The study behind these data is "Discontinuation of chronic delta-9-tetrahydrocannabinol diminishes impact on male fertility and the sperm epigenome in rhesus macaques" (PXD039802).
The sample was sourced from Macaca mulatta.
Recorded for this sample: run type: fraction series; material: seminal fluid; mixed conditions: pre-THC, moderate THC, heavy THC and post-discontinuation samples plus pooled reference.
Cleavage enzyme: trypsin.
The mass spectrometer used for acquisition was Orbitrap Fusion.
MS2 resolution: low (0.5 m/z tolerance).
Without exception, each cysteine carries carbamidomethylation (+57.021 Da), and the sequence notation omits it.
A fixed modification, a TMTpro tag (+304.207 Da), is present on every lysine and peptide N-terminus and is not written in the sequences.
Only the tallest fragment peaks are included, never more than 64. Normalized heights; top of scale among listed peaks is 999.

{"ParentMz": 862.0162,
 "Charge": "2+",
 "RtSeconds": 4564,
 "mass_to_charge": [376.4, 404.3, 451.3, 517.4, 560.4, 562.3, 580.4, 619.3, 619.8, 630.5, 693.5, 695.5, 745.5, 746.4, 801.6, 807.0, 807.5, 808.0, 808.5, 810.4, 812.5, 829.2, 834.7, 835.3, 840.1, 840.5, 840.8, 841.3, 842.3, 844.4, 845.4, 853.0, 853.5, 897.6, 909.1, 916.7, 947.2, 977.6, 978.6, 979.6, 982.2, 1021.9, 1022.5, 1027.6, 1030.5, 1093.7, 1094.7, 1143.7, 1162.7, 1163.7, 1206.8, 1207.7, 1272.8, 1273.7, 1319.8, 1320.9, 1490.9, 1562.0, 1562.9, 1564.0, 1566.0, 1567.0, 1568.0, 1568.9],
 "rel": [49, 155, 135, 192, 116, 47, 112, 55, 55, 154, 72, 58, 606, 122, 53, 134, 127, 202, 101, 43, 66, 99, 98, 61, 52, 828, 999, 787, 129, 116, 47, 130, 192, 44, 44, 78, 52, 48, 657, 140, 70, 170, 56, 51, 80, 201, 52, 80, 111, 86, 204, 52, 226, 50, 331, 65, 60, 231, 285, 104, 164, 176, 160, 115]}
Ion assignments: [(451.3, "y1"), (580.4, "y2"), (693.5, "y3"), (807.5, "y4"), (978.6, "y6"), (1093.7, "y7"), (1206.8, "y8"), (1319.8, "y9"), (404.3, "b1"), (517.4, "b2"), (630.5, "b3"), (745.5, "b4"), (916.7, "b6"), (1030.5, "b7"), (1143.7, "b8"), (1272.8, "b9"), (562.3, "y2-H2O"), (376.4, "a1"), (853.0, "precursor-H2O^2"), (746.4, "b4+i"), (979.6, "y6+i"), (1094.7, "y7+i"), (1207.7, "y8+i"), (1273.7, "b9+i"), (1320.9, "y9+i")]
Interpretation: VILDGNNLEK
How sure: secure
Other candidates: none found
Mods: only the fixed ones
Calculated mass: 1722.0173 Da
Precursor error: +0.3 ppm
Backbone bonds with an ion: 8 of 9
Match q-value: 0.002
Species: Macaca mulatta
Residues the ladder does not order: G5-N6